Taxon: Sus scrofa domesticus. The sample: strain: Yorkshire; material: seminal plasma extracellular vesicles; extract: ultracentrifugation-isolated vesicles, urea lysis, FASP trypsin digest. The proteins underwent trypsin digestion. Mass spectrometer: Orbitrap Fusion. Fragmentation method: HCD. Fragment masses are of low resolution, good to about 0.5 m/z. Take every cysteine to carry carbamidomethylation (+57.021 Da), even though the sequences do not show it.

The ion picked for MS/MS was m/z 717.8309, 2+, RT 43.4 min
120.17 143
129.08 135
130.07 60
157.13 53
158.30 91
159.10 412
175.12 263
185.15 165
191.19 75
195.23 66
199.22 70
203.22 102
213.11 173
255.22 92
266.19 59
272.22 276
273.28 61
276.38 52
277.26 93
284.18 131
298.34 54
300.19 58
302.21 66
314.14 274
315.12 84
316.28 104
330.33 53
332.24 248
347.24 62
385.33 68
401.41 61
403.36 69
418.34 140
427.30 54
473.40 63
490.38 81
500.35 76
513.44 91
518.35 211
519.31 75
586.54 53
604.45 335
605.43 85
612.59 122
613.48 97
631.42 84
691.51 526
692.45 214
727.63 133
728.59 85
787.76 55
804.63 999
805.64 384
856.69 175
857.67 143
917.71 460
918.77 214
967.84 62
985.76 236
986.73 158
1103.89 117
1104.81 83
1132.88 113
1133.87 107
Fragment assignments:
y3	347.24
y4	418.34
y6	604.45
y7	691.51
y8	804.63
y9	917.71
b2	203.22
b3	332.24
b4	518.35
b5	631.42
y1-NH3	158.30
y2-H2O	272.22
y3-NH3	330.33
y4-NH3	401.41
y6-H2O	586.54
b2-H2O	185.15
b4-H2O	500.35
a4	490.38
a2 or y1	175.12
imm. W	159.10
b4 iso1	519.31
y6 iso1	605.43
y7 iso1	692.45
y8 iso1	805.64
y9 iso1	918.77
ID: DSEWILSGEAGDR (99%)
Chemical formula: C60H91N17O24
Cleavages seen: 8 of 12
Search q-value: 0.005